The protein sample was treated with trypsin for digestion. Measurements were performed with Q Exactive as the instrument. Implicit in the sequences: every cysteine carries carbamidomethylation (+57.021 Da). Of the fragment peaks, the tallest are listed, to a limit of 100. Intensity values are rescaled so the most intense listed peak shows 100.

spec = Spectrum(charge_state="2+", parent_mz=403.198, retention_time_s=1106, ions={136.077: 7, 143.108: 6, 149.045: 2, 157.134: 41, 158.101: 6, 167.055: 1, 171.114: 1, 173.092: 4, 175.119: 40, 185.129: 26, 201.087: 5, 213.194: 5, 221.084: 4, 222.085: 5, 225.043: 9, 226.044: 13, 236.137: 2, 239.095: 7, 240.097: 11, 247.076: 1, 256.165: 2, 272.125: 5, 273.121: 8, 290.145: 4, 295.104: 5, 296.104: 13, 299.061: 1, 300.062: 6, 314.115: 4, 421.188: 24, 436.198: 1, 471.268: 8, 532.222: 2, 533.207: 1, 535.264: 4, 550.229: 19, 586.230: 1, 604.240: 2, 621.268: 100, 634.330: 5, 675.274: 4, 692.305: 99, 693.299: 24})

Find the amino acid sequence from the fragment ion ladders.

The precursor is at m/z 403.198, its charge is 2+, and its neutral mass is 804.381 Da.

y series read C-terminus first; origin at water plus a proton (19.018):
y1 175.119: +156.101 = R
y2 290.145: +115.026 = D
y3 421.188: +131.043 = M
y4 550.229: +129.041 = E
y5 621.268: +71.039 = A
y6 692.305: +71.037 = A
The whole peptide (MH+) lies 113.08 above the last y ion, matching L/I

b ions: N-terminus first, starting mass one proton (1.007):
b2 185.129: +184.122 = a gap that may be A + L/I (this step gives no order)
b3 256.165: +71.036 = A

Peptide: IAAEMDR | calculated mass: 804.380 Da. The ladders do not distinguish L from I.

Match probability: 0.99
Fragment ions:
y5+: 621.268
y6+: 692.305
a2+: 157.134
y1+: 175.119
b2+: 185.129
y3+: 421.188
y4+: 550.229
y2-NH3+: 273.121
internal AE: 201.087
internal AAE: 272.125
internal AE-CO: 173.092
y6-NH3+: 675.274
y2+: 290.145
y5-NH3+: 604.240
y4-H2O+: 532.222
b3+: 256.165
internal MD: 247.076
y4-NH3+: 533.207